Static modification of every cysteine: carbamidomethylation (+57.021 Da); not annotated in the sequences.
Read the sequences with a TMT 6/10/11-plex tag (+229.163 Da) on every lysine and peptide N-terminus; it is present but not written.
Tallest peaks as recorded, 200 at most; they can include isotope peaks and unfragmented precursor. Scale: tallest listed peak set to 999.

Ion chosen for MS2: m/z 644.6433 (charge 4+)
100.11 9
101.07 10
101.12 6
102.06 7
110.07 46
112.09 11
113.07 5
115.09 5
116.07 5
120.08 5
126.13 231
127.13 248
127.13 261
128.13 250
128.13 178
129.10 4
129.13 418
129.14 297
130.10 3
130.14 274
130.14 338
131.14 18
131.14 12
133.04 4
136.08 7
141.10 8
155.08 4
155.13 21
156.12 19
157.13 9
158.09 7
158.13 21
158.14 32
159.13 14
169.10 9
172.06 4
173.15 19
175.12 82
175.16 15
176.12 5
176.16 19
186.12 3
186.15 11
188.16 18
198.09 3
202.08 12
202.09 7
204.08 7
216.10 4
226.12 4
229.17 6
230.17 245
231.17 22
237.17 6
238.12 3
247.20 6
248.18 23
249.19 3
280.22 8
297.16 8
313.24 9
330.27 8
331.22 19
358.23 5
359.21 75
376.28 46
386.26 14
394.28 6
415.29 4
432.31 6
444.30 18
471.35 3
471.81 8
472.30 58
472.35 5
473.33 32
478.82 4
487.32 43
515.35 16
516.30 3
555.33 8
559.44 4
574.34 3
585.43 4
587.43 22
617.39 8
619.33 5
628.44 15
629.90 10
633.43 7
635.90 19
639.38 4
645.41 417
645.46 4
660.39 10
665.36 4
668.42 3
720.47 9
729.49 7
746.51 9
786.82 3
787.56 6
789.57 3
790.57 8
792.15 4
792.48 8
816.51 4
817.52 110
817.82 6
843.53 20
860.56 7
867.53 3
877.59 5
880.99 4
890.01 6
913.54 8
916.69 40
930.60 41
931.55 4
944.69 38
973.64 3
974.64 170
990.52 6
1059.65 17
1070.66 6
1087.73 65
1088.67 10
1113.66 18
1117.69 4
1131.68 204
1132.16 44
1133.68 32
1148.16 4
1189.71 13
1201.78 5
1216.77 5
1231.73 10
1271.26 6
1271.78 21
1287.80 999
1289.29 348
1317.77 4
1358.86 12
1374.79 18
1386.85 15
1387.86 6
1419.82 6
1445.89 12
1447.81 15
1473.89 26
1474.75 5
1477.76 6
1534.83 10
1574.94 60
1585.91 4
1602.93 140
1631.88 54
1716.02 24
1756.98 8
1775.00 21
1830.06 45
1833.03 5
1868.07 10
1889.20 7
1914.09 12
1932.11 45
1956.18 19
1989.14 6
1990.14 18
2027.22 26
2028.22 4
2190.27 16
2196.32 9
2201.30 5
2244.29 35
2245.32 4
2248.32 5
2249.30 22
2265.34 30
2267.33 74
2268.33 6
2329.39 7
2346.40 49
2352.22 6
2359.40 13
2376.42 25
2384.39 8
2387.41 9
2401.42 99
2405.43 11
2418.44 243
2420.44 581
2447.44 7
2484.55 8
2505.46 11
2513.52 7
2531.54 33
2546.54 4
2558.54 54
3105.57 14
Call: KKPCGQSEINTLKR [strong]
Mods: only the fixed ones
Calculated mass: 2574.5451 Da
Error: -0.4 ppm
Intensity explained: 42%
Organism: Homo sapiens
Measured neutral mass: 2574.544 Da
Ions assigned: 175.12 is y1, 746.51 is y4, 860.56 is y5, 973.64 is y6, 487.32 is y6 2+, 1189.71 is y8, 1317.77 is y9, 1374.79 is y10, 1534.83 is y11, 1631.88 is y12, 1989.14 is y13, 587.43 is b1, 944.69 is b2, 1201.78 is b4, 629.90 is b5 2+, 1386.85 is b6, 1473.89 is b7, 1602.93 is b8, 1716.02 is b9, 1830.06 is b10, 158.09 is y1-NH3, 515.35 is y2-NH3, 628.44 is y3-NH3, 729.49 is y4-NH3, 843.53 is y5-NH3, 1585.91 is b8-NH3, 559.44 is a1, 916.69 is a2, 1358.86 is a6, 1445.89 is a7, 1574.94 is a8, 101.07 is immonium Q, 102.06 is immonium E, 112.09 is immonium R-NH3, 133.04 is immonium C(cam), 230.17 is intact tag, 126.13 is reporter, 127.13 is reporter, 127.13 is reporter, 128.13 is reporter, 128.13 is reporter, 129.13 is reporter, 129.14 is reporter, 130.14 is reporter, 130.14 is reporter, 131.14 is reporter, 131.14 is reporter, 176.12 is y1 iso1, 231.17 is intact tag iso1, 1387.86 is b6 iso1

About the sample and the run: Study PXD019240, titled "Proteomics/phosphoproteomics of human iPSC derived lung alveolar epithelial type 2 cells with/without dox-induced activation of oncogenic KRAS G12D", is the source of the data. The analysed material came from Homo sapiens. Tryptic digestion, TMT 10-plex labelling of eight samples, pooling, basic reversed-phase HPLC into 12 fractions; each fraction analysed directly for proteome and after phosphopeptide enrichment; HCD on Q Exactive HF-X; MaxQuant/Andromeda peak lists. Experimental condition: strain: iPSC line with NKX2-1 GFP and SFTPC tdTomato reporters; material: iPSC-derived alveolar epithelial type 2 cells; genotype: doxycycline-inducible KRAS G12D in AAVS1; extract: whole proteome; tmt mix: doxycycline vs vehicle. Cleavage enzyme: trypsin. Instrument | Q Exactive HF-X. The software merged each recognised isotope cluster into one peak at charge 1.